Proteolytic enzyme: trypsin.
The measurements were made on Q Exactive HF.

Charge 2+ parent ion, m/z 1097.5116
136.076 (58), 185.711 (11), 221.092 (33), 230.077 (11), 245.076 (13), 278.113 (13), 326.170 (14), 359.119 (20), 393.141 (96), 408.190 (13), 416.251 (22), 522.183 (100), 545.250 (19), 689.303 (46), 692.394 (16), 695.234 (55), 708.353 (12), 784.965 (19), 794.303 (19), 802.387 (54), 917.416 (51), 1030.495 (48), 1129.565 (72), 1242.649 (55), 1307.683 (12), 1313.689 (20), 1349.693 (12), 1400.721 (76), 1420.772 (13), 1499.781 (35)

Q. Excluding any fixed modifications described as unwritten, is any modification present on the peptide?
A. Yep: acetylation on the N-terminus and carbamidomethylation on C19.

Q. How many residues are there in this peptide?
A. It has 20 residues.

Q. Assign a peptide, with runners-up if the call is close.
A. [Acetyl]-MYGGDEVSAIVIDLGSHTC[Carbamidomethyl]K (almost certain, 99%)

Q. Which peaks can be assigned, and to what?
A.
- 393.141: int YGGD
- 1400.721: y13
- 1129.565: y10
- 136.076: immonium Y
- 695.234: b6
- 1242.649: y11
- 802.387: y7
- 917.416: y8
- 1030.495: y9
- 689.303: y6
- 1499.781: y14
- 221.092: int YG
- 359.119: int GGDE
- 1313.689: y12
- 545.250: y4
- 794.303: b7
- 278.113: int YGG
- 408.190: y3
- 245.076: int DE
- 230.077: int GGD

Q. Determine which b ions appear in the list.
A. b6 and b7.

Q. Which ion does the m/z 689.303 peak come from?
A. The peak at m/z 689.303 belongs to y6, i.e. the last 6 residues (GSHTCK), charge 1+.

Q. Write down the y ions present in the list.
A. y3, y4, y6, y7, y8, y9, y10, y11, y12, y13 and y14.

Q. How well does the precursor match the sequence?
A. The m/z calculates to 1097.5114, so the error is +0.2 ppm.